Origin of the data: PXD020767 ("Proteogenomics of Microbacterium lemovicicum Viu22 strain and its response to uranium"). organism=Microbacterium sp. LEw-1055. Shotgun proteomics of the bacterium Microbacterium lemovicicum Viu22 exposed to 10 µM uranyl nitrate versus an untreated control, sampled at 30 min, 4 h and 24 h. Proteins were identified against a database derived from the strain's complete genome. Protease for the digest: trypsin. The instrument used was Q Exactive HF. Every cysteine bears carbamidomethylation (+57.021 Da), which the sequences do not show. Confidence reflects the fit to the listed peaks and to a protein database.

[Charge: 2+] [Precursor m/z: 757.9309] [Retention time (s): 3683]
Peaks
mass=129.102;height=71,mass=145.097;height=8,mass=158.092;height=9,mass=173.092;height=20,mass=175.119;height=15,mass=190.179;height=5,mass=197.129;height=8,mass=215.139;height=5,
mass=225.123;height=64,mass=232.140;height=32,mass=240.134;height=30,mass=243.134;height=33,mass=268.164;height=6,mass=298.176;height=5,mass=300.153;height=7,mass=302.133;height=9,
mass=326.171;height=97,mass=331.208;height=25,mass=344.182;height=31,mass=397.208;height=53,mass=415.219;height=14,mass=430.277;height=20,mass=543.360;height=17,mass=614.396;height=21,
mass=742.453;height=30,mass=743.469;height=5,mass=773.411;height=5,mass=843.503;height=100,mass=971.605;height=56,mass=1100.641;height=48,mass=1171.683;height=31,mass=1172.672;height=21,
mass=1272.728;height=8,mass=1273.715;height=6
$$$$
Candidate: [+42.0106]-SLTAEKTQALVVGR
Reliability: very high
Modifications: acetylation on the N-terminus; Theoretical neutral mass: 1513.8464 Da; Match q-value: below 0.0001; Order taken from the database: S1-L2
Labelled peaks: 175.119 = y1 | 232.140 = y2 | 331.208 = y3 | 430.277 = y4 | 543.360 = y5 | 614.396 = y6 | 742.453 = y7 | 843.503 = y8 | 971.605 = y9 | 1100.641 = y10 | 1171.683 = y11 | 1272.728 = y12 | 243.134 = b2 | 344.182 = b3 | 415.219 = b4 | 773.411 = b7 | 158.092 = y1-NH3 | 225.123 = b2-H2O | 326.171 = b3-H2O | 397.208 = b4-H2O | 215.139 = a2 | 145.097 = int. TA-CO | 173.092 = int. TA | 302.133 = int. TAE